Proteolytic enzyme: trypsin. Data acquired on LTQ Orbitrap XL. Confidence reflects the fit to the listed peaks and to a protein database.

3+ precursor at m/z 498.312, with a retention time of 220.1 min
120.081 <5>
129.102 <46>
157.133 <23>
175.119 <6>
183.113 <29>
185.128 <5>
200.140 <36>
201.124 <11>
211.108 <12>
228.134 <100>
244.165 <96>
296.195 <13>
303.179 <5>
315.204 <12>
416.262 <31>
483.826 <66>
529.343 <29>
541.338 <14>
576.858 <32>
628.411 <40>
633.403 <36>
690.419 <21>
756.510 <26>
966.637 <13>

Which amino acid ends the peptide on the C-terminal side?
Arginine, i.e. R.

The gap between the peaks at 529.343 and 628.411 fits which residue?
The spacing comes out at 99.068. That corresponds to valine (V), residue mass 99.068.

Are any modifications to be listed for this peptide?
No, there is none to report.

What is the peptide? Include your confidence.
LNIADPLKVILGAR (very strong, 99%)

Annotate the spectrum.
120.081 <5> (?)
129.102 <46> (?)
157.133 <23> (int(IA-CO))
175.119 <6> (y1)
183.113 <29> (?)
185.128 <5> (int(IA))
200.140 <36> (a2)
201.124 <11> (?)
211.108 <12> (b2-NH3)
228.134 <100> (b2)
244.165 <96> (?)
296.195 <13> (?)
303.179 <5> (y3)
315.204 <12> (?)
416.262 <31> (y4)
483.826 <66> (y9²⁺)
529.343 <29> (y5)
541.338 <14> (y10²⁺)
576.858 <32> (y11²⁺)
628.411 <40> (y6)
633.403 <36> (y12²⁺)
690.419 <21> (y13²⁺)
756.510 <26> (y7)
966.637 <13> (y9)

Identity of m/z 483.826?
At m/z 483.826 the ion is y9²⁺, which denotes the last 9 residues (PLKVILGAR), charge 2+.